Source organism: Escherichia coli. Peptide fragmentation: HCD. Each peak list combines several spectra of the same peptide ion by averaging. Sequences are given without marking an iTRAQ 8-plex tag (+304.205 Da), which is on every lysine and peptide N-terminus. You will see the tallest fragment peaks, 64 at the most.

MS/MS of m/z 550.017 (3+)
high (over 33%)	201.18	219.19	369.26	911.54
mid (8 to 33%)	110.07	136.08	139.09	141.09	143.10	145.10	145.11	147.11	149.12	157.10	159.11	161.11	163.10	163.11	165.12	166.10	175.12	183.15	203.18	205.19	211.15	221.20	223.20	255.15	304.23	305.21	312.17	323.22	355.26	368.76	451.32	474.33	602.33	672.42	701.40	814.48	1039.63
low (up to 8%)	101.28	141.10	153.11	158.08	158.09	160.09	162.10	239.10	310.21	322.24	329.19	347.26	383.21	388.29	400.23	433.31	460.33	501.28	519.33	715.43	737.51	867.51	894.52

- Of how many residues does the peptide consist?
  The peptide is 10 residues long.

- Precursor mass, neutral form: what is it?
  1647.029 Da, which is the difference m/z − 1.00728 multiplied by 3.

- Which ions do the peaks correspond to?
  y1 at 175.12, y3 at 329.19, y4 at 400.23, y5 at 501.28, y6 at 602.33, y7 at 701.40, y8 at 814.48, y9 at 911.54, b1 at 737.51, b1^2 at 369.26, b3^2 at 474.33, y1-NH3 at 158.09, y2-NH3 at 255.15, y3-NH3 at 312.17, y4-NH3 at 383.21, y9-NH3 at 894.52, int(PLV) at 310.21, tag ion at 305.21

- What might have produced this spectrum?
    KPLVTTAGPR - confident, 99%

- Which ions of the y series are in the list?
  y1, y3, y4, y5, y6, y7, y8 and y9.

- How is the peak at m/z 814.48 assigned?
  What appears at m/z 814.48 is y8, namely the last 8 residues (LVTTAGPR), charge 1+.